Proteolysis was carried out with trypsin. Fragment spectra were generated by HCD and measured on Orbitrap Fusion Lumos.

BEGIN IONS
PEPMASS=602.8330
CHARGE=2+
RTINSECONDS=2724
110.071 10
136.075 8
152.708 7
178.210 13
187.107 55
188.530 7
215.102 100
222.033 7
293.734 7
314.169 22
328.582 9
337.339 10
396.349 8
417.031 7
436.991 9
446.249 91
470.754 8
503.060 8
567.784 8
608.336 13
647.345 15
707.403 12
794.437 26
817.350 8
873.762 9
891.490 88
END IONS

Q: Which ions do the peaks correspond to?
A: 608.34 [y5]; 707.40 [y6 +V]; 794.44 [y7 +S]; 891.49 [y8 +P]; 446.25 [y8++]; 215.10 [b2 +DV]; 314.17 [b3 +V]; 187.11 [a2]; 136.08 [imm Y]

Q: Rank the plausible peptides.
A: DVVPSVYNALK [almost certain]

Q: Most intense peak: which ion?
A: m/z 215.102: b2, the first 2 residues (DV), charge 1+.